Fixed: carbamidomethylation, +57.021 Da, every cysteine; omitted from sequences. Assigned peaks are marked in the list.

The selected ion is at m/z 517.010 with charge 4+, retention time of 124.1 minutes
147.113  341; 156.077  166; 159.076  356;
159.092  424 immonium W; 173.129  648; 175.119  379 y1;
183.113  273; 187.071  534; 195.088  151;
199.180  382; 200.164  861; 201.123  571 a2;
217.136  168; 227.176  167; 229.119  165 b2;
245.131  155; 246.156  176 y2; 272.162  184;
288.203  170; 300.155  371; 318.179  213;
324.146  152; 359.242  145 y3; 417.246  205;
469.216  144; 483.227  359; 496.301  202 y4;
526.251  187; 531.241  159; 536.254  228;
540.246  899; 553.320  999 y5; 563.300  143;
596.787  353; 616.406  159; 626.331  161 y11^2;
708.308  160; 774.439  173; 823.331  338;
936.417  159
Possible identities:
1. IDDFWHPM(+15.99)LNNIGHIAR (probable, 90%)
Molecular formula: C93H137N27O25S
Calculated monoisotopic mass: 2064.0000 Da
Share of listed intensity explained: 26%
Bond coverage: 7 of 16
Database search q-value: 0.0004
Order not shown by the fragments: I1-D2, D3-H6, P7-I12

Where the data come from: The study's record names Caenorhabditis elegans and Homo sapiens. Worm lysates were used for GFP-Trap or UV-crosslinked biotinylated-probe mRNA pull-down. Bound proteins were digested on-bead with the iST kit (trypsin) and measured label-free on a Q Exactive HF. The digestion used trypsin. Acquisition: HCD on Q Exactive HF.